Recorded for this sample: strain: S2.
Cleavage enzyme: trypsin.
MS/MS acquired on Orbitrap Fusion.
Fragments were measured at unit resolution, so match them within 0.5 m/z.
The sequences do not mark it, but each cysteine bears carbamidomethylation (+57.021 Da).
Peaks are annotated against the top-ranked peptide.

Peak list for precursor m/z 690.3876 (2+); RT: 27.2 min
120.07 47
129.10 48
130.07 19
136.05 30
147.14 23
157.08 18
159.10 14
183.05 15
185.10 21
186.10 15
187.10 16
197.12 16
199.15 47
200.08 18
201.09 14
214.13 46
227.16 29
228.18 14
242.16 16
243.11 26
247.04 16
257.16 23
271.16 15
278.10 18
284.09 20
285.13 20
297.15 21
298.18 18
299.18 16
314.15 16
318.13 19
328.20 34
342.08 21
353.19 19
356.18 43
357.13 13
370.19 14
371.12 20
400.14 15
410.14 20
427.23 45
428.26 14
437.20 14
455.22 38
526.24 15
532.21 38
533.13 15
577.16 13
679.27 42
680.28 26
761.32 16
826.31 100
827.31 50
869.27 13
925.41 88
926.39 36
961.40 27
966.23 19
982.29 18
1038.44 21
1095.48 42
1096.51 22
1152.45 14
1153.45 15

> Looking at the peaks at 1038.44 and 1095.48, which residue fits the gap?
The spacing of 57.04 matches glycine (G), whose residue mass is 57.02.

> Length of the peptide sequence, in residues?
The peptide has 14 residues.

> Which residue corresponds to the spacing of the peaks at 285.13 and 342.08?
The difference is 56.95, which corresponds to glycine (G), residue mass 57.02.

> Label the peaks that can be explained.
- 147.14: y1 +K
- 532.21: y5
- 679.27: y6 +F
- 826.31: y7 +F
- 925.41: y8 +V
- 1038.44: y9 +L
- 1095.48: y10 +G
- 157.08: b2 +VG
- 214.13: b3 +G
- 285.13: b4 +A
- 342.08: b5 +G
- 455.22: b6 +L
- 356.18: y3-H2O
- 437.20: b6-H2O
- 129.10: a2
- 257.16: a4
- 314.15: a5
- 526.24: a7
- 120.07: immonium F
- 533.13: y5 isotope
- 827.31: y7 isotope
- 926.39: y8 isotope
- 1096.51: y10 isotope

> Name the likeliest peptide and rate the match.
VGGAGLVFFGTQVK
ID confidence: 99%
Other candidates: nothing close

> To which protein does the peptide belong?
No long nerve cord, isoform C (nolo, Q0E8N3, Drosophila melanogaster), residues 836 to 849; it is shared, with other genes numbering 2.

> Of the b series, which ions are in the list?
b2, b3, b4, b5 and b6.

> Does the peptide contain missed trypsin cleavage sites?
No, none.